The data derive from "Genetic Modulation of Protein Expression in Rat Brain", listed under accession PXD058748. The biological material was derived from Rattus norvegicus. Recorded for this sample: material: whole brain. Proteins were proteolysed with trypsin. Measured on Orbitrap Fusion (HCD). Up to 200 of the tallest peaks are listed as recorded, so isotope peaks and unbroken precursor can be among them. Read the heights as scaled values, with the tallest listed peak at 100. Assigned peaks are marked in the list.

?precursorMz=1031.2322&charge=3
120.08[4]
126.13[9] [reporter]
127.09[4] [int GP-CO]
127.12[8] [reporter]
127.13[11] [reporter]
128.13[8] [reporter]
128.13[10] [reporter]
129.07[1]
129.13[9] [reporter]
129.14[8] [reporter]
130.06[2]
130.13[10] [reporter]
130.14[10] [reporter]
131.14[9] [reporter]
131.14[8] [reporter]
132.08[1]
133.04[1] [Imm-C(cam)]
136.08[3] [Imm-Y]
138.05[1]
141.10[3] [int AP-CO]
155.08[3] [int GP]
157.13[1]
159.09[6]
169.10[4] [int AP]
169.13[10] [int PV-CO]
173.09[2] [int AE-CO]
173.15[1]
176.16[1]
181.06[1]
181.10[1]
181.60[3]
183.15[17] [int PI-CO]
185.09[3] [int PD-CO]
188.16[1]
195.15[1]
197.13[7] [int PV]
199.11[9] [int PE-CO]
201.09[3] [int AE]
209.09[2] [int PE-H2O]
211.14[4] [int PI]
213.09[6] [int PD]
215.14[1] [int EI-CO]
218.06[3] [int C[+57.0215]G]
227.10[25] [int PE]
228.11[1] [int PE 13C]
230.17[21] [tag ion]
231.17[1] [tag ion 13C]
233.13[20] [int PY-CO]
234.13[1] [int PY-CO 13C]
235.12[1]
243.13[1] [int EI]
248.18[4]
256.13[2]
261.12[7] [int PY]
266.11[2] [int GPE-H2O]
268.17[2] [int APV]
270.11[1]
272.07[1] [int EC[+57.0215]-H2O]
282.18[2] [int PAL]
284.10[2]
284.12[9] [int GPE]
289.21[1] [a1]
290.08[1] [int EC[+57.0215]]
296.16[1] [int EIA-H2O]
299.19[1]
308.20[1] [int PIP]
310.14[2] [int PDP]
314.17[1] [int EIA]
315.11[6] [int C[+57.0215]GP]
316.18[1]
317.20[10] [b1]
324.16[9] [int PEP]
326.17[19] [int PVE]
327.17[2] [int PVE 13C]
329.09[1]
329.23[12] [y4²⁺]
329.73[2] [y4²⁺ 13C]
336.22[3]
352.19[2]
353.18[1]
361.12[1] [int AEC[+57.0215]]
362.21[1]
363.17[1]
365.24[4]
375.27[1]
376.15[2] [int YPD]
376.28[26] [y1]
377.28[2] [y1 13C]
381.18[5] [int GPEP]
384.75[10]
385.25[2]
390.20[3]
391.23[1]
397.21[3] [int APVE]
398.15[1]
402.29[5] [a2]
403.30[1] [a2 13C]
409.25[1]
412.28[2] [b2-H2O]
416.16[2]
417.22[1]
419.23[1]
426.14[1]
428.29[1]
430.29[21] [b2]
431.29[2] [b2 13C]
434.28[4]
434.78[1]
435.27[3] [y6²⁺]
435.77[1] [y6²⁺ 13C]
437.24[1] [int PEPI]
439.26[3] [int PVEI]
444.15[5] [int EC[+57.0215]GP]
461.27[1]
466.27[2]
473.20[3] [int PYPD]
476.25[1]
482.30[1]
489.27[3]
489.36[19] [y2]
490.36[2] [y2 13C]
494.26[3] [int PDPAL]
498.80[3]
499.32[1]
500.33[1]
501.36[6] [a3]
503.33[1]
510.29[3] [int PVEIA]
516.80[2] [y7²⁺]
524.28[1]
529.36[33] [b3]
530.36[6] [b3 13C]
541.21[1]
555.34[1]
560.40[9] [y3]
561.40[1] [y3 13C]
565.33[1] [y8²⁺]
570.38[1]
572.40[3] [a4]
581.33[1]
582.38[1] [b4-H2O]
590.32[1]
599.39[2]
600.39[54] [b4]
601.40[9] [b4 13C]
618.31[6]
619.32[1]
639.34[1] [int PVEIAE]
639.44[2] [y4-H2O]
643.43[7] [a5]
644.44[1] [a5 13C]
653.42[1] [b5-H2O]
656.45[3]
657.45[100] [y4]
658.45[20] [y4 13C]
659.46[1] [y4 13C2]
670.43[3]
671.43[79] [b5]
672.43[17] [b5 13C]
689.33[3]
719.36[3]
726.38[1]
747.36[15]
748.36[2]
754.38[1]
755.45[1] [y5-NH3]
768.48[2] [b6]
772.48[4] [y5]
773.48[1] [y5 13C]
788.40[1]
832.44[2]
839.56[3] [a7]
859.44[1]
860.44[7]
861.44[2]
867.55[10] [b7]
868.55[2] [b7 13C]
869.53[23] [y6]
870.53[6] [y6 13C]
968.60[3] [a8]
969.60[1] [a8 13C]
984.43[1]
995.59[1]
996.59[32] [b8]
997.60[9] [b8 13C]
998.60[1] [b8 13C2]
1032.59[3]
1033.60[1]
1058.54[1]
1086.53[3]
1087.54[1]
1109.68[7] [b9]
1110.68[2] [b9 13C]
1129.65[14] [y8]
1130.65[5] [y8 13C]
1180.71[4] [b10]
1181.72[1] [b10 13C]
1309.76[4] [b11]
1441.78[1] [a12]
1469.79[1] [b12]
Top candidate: [+229.1629]-SLVAAPVEIAEC[+57.0215]GPEPIPYPDPALK[+229.1629]
Confidence: firm, 99%
Mods: a TMT 6/10/11-plex tag on the N-terminus, carbamidomethylation on C12 and a TMT 6/10/11-plex tag on K25 | Elemental formula: C136[13C]8H229N29[15N]2O41S | Share of listed intensity explained: 85% | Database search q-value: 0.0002 | Measured neutral mass: 3090.675 Da | Order not shown by the fragments: G13-I17